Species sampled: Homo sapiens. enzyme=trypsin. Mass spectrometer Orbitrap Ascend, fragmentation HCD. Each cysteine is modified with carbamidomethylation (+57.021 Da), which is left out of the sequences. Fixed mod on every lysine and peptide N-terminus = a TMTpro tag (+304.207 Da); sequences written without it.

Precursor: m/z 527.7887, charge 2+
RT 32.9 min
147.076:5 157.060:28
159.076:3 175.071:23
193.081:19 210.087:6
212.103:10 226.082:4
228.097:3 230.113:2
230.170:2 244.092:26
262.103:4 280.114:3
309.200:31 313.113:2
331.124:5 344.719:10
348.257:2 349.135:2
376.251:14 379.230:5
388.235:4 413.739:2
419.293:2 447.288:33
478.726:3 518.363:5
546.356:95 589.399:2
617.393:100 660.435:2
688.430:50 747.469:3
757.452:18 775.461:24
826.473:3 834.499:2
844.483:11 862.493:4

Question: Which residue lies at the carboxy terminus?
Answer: Serine [S].

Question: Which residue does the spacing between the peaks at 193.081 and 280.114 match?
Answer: It works out to 87.033, which fits serine (S) (residue mass 87.032).

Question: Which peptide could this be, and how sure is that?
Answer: AAVAASSSS
Probability correct: 99%

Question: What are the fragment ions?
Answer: int(AS) 159.08; y2-H2O 175.07; y2 193.08; int(AAS-H2O) 212.10; int(AAS) 230.11; y3-H2O 262.10; y3 280.11; a1 348.26; y4-H2O 349.14; b1 376.25; a2 419.29; b2 447.29; a3 518.36; b3 546.36; a4 589.40; b4 617.39; a5 660.44; b5 688.43; a6 747.47; b6-H2O 757.45; b6 775.46; a7 834.50; b7-H2O 844.48; b7 862.49